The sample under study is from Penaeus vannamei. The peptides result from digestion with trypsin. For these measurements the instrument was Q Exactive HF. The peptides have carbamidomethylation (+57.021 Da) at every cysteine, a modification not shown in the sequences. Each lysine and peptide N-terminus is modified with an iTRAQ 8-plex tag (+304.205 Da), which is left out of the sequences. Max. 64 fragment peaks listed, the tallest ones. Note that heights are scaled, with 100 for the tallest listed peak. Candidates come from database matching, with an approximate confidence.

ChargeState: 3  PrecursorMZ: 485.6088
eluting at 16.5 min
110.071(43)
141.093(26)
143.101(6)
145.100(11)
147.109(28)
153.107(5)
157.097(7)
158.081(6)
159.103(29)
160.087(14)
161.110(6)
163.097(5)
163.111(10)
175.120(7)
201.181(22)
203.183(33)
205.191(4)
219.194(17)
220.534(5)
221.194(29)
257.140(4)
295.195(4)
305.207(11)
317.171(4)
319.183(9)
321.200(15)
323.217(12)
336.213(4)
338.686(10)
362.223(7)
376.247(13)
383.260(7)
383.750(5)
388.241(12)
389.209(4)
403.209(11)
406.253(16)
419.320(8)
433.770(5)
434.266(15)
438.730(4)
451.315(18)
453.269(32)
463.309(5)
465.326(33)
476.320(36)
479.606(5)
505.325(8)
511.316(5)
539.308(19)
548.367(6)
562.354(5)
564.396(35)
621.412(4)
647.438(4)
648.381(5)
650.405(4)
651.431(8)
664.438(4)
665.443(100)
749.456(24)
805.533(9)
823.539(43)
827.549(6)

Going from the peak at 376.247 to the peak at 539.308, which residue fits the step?
Here the gap is 163.061, a match for tyrosine (Y) with its residue mass of 163.063.

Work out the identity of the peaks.
y(1) 451.32
y(3) 650.41
b(1) 376.25
b(2) 539.31
b(3)(2+) 338.69
b(4)(2+) 403.21
b(5)(2+) 438.73
y(2)-17 562.35
a(2) 511.32
a(3) 648.38
prec-18(3+) 479.61
imm. H 110.07

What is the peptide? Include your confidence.
AYHEAQK
Chance of being right: 0.99

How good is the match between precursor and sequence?
The m/z should be 485.6119 in theory, so the error is -6.4 ppm.